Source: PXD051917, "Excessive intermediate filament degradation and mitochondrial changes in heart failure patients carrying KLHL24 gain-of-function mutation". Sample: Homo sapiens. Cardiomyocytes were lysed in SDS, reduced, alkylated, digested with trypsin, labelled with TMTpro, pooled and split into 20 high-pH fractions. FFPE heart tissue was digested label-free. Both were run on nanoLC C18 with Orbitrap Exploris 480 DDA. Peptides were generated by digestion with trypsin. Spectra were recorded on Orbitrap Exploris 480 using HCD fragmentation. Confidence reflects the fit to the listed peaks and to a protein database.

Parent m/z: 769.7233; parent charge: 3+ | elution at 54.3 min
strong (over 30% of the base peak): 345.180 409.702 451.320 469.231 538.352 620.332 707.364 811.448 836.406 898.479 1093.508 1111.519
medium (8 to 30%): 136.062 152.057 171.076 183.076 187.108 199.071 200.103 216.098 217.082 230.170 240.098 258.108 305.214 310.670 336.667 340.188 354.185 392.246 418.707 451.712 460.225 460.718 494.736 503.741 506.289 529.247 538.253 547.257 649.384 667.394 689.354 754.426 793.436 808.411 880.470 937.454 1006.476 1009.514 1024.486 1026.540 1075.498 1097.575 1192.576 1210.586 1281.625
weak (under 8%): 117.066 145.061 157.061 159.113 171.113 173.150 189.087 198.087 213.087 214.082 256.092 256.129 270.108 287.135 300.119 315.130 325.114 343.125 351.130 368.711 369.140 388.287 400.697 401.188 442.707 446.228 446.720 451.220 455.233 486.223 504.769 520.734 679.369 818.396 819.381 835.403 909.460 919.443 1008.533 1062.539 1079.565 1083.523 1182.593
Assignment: (+304.21)-SNNSETSSVAQSGSESK(+304.21)
Confidence: 0.99
Formula: C80[13C]14H157N23[15N]4O39; Precursor mass error: -0.1 ppm; Bond coverage: 16 of 16; Stretches of unproven order: none
Labelled peaks:
- int. SG-CO, 117.066
- int. SG, 145.061
- int. SV-CO, 159.113
- int. TS-H2O, 171.076
- int. VA, 171.113
- int. SV, 187.108
- int. TS, 189.087
- int. QS-H2O, 198.087
- int. SE-H2O, 199.071
- int. AQ, 200.103
- int. QS, 216.098
- int. SE, 217.082
- int. AQS, 287.135
- cleaved tag, 305.214
- y(4)-H2O^2, 368.711
- b(1), 392.246
- y(1), 451.320
- y(7)-H2O^2, 504.769
- b(2), 506.289
- y(2), 538.352
- b(3), 620.332
- y(3)-H2O, 649.384
- y(3), 667.394
- a(4), 679.369
- b(4)-H2O, 689.354
- b(4), 707.364
- y(4), 754.426
- y(5)-H2O, 793.436
- a(5), 808.411
- y(5), 811.448
- b(5)-H2O, 818.396
- b(5)-NH3, 819.381
- b(5), 836.406
- y(6)-H2O, 880.470
- y(6), 898.479
- a(6), 909.460
- b(6)-H2O, 919.443
- b(6), 937.454
- b(7)-H2O, 1006.476
- y(7)-H2O, 1008.533
- y(7)-NH3, 1009.514
- b(7), 1024.486
- y(7), 1026.540
- y(8)-H2O, 1079.565
- a(8), 1083.523
- b(8)-H2O, 1093.508
- y(8), 1097.575
- b(8), 1111.519
- a(9), 1182.593
- b(9)-H2O, 1192.576
- b(9), 1210.586
- b(10), 1281.625